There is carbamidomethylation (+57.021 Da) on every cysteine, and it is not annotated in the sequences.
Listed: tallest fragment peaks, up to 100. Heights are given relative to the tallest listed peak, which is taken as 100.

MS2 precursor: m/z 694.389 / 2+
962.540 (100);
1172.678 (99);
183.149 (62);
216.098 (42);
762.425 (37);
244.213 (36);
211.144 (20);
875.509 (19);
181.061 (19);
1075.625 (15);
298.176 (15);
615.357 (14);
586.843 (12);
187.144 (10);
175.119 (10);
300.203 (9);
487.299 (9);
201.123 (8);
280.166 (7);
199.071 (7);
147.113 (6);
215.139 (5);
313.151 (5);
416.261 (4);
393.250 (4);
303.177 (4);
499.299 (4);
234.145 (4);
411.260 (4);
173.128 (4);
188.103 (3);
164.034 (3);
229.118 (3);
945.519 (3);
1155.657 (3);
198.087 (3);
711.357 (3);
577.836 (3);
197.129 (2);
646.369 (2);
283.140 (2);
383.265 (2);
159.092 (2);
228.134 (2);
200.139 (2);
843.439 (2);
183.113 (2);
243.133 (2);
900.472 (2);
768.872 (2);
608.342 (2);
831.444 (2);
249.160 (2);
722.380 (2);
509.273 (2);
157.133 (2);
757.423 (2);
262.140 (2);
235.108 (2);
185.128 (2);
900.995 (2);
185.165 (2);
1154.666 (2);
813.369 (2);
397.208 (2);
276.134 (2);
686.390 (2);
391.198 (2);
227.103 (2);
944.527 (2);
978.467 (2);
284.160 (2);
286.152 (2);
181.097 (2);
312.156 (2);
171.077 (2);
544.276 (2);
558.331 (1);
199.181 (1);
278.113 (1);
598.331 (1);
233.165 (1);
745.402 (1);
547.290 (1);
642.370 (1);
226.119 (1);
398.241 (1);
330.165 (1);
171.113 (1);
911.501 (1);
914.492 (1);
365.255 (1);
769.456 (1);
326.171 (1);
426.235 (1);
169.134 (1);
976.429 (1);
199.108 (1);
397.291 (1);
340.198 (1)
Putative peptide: SQPISLFQALQR
Probability: 0.99
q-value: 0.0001 | Protein match: Dipeptidyl-peptidase, putative (EHI_182720, C4LV53) | Neutral mass: 1386.763 Da | Residues the ladder does not order: S1-Q2
Annotation:
- 962.540: y8
- 1172.678: y10
- 183.149: int PI-CO
- 216.098: b2
- 762.425: y6
- 211.144: int PI
- 875.509: y7
- 1075.625: y9
- 298.176: int PIS
- 615.357: y5
- 586.843: y10²⁺
- 175.119: y1
- 487.299: y4
- 201.123: int IS
- 280.166: int PIS-H2O
- 199.071: b2-NH3
- 313.151: b3
- 416.261: y3
- 303.177: y2
- 411.260: int PISL
- 173.128: int IS-CO
- 188.103: a2
- 945.519: y8-NH3
- 1155.657: y10-NH3
- 198.087: b2-H2O
- 577.836: y10-H2O²⁺
- 183.113: int IS-H2O
- 608.342: b6-H2O
- 157.133: int AL-CO
- 185.128: int AL
- 1154.666: y10-H2O
- 276.134: int FQ
- 686.390: int PISLFQ
- 944.527: y8-H2O
- 286.152: y2-NH3
- 558.331: int PISLF
- 598.331: y5-NH3
- 745.402: y6-NH3
- 226.119: int QP
- 398.241: a4
- 426.235: b4

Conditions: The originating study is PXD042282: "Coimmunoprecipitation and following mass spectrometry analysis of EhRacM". Material from Entamoeba histolytica HM-1:IMSS was analysed. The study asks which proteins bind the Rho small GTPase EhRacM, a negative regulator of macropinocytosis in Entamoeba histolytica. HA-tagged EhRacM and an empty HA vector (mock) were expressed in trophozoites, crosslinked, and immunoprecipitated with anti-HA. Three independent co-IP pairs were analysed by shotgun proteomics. Conditions of this sample: strain: HM-1:IMSS; material: trophozoites; genotype: empty vector (pEhEx-HA mock); treatment: DSP crosslinking; medium: BIS medium; extract: anti-HA co-immunoprecipitation eluate. The protease used was trypsin. Acquired on Orbitrap Fusion Lumos.